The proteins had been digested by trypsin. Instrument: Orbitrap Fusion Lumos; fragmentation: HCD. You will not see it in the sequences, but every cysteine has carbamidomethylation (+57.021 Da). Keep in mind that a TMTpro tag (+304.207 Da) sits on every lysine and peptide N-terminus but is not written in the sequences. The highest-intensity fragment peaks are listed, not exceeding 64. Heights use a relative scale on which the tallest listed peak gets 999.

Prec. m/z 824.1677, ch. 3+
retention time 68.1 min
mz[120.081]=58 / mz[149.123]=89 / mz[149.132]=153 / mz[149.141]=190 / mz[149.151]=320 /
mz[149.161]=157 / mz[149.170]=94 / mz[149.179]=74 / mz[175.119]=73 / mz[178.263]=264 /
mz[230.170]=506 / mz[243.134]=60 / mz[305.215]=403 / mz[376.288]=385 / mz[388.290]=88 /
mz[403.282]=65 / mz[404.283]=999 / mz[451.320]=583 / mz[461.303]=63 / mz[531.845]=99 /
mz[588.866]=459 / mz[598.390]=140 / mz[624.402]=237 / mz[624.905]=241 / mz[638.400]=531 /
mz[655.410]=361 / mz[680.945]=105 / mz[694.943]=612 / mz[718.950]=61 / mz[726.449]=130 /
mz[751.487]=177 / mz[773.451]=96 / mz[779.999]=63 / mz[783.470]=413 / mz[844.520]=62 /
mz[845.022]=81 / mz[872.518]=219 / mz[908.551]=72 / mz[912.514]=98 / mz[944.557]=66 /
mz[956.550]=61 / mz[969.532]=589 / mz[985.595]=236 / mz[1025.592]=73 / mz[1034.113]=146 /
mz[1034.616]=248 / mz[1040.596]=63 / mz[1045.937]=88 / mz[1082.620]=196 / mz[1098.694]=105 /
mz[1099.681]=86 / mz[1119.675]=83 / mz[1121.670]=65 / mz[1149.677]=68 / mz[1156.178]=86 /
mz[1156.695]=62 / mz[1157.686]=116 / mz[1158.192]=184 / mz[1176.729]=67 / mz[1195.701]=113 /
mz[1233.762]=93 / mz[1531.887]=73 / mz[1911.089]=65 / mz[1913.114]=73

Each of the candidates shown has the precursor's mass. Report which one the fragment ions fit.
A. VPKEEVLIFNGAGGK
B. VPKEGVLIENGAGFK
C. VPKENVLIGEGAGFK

C fits best. The number of matched b and y ions is 5 for A, 11 for B and 21 for C.

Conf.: firm, 99%
Assignments: 451.320 [y1] | 598.390 [y2] | 655.410 [y3] | 726.449 [y4] | 783.470 [y5] | 912.514 [y6] | 969.532 [y7] | 1082.620 [y8] | 1195.701 [y9] | 985.595 [y13 2+] | 1034.113 [y14 2+] | 404.283 [b1] | 531.845 [b4 2+] | 1176.729 [b5] | 588.866 [b5 2+] | 638.400 [b6 2+] | 694.943 [b7 2+] | 751.487 [b8 2+] | 779.999 [b9 2+] | 844.520 [b10 2+] | 908.551 [b12 2+] | 1025.592 [y14-NH3 2+] | 376.288 [a1] | 773.451 [internal-PKEN] | 872.518 [internal-PKENV] | 120.081 [imm. F] | 305.215 [whole tag] | 845.022 [b10 2+ isotope] | 1034.616 [y14 2+ isotope]